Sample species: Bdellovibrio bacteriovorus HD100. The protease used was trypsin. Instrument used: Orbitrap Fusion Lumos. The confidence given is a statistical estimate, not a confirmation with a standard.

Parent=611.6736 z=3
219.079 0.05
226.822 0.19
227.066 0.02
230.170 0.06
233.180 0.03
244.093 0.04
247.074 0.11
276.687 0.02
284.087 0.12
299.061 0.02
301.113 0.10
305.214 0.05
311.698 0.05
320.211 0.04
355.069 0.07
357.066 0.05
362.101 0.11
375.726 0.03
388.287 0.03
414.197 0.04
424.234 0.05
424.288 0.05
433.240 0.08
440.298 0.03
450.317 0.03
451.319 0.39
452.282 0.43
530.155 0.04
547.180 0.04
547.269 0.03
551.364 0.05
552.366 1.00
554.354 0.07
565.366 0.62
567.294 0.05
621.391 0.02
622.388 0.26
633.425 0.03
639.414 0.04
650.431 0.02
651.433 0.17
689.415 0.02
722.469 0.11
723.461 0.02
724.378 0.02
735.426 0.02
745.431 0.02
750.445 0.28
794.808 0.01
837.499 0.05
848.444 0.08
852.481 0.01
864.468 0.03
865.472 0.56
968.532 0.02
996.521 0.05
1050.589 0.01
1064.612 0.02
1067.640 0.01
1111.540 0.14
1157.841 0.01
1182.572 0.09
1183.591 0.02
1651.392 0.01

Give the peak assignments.
451.319 is y1 +K[+304.2071] | 552.366 is y2 +T | 276.687 is y2++ | 651.433 is y3 +V | 722.469 is y4 +A | 837.499 is y5 +D | 968.532 is y6 +M | 452.282 is b1 +[+304.2071]-F | 565.366 is b2 +L | 622.388 is b3 +G | 750.445 is b4 +Q | 865.472 is b5 +D | 996.521 is b6 +M | 1111.540 is b7 +D | 1182.572 is b8 +A | 633.425 is y3-H2O | 848.444 is b5-NH3 | 424.288 is a1 | 219.079 is int DM-CO | 244.093 is int QD | 247.074 is int DM | 301.113 is int GQD | 362.101 is int DMD | 414.197 is int LGQD | 305.214 is cleaved tag

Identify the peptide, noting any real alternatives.
[+304.2071]-FLGQDMDAVTK[+304.2071] (99%)

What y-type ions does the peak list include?
y1, y2, y3, y4, y5 and y6.

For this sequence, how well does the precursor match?
Theoretical m/z 611.6739; mass error -0.5 ppm.